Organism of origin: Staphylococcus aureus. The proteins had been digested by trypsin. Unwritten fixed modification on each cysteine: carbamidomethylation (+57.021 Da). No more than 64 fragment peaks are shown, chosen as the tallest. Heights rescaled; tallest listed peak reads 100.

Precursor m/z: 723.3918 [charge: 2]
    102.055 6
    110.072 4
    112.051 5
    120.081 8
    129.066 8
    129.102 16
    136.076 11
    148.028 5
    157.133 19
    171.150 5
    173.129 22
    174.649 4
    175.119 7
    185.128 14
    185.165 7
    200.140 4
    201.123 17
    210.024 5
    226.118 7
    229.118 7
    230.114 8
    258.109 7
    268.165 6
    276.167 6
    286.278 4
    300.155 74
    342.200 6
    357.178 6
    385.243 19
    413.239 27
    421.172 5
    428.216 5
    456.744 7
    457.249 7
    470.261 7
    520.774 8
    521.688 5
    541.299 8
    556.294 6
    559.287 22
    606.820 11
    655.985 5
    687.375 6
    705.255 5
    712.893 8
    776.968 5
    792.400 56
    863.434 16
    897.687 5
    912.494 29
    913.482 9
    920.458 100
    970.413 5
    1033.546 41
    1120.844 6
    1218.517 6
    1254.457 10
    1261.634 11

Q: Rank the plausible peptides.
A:
1. AIDIIGAPSTFGQR, near certain, 99%

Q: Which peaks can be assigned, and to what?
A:
m/z 120.081: immonium F
m/z 129.066: internal GA
m/z 157.133: a2
m/z 175.119: y1
m/z 185.128: b2
m/z 201.123: internal ID-CO
m/z 226.118: internal GAP
m/z 229.118: internal ID
m/z 300.155: b3
m/z 342.200: internal IDI
m/z 357.178: internal APST
m/z 385.243: a4
m/z 413.239: b4
m/z 792.400: y7
m/z 863.434: y8
m/z 920.458: y9
m/z 1033.546: y10

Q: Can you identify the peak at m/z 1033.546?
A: The m/z 1033.546 peak is y10, meaning the last 10 residues (IGAPSTFGQR), charge 1+.

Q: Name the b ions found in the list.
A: b2, b3 and b4.